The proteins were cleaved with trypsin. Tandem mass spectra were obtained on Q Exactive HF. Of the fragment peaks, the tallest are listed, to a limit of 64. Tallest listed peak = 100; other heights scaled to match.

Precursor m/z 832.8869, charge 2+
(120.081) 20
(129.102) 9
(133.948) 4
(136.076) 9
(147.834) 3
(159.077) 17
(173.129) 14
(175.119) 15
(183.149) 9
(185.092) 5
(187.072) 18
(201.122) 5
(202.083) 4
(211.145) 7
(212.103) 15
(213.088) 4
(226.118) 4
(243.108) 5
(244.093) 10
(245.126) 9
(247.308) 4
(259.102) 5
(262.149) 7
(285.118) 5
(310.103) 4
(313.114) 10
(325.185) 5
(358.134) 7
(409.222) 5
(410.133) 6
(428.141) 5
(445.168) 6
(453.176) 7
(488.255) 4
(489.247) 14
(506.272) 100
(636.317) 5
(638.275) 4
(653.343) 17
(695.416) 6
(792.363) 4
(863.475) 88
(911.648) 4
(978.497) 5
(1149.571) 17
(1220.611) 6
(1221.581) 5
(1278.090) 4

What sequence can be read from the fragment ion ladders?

The precursor appears at m/z 832.8869 with charge 2+; its neutral mass is 1663.759 Da.

We read the y series from the C-terminus, starting from water plus a proton (19.018):
y1 175.119: +156.101 = R
y2 262.149: +87.030 = S
y3 409.222: +147.073 = F
y4 506.272: +97.050 = P
y5 653.343: +147.071 = F
y7 863.475: +210.132 = maybe L/I + P; order not shown
y8 978.497: +115.022 = D
y10 1149.571: +171.074 = maybe G + N; order not shown
y11 1220.611: +71.040 = A
From: last y ion; to: whole peptide (MH+); difference: 444.16 = residues not identified by this step

b series, read from the N-terminus, starting from a proton (1.007):
b ion 187.072: +186.065 = maybe W, or A + D, or E + G; order not shown
b ion 244.093: +57.021 = G
b ion 358.134: +114.041 = N
b ion 445.168: +87.034 = S

These steps get as far as <186.065>GNSA<171.074>D<210.132>FPFSR, leaving the gaps open.

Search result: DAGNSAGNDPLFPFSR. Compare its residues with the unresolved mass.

186.065 Da is DA, whose residues add up to 186.064.
171.074 Da is GN, whose residues add up to 171.064.
210.132 Da is PL, whose residues add up to 210.137.
The peptide's calculated mass is 1663.759 Da.

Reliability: 99%
Peaks accounted for: 175.119 is y1, 262.149 is y2, 409.222 is y3, 506.272 is y4, 653.343 is y5, 863.475 is y7, 978.497 is y8, 1149.571 is y10, 1220.611 is y11, 187.072 is b2, 244.093 is b3, 358.134 is b4, 445.168 is b5, 245.126 is y2-NH3, 488.255 is y4-H2O, 489.247 is y4-NH3, 636.317 is y5-NH3, 428.141 is b5-NH3, 159.077 is a2, 183.149 is int(PL-CO), 185.092 is int(DP-CO), 202.083 is int(NS), 211.145 is int(PL), 213.088 is int(DP), 243.108 is int(AGN), 259.102 is int(GNS), 120.081 is imm. F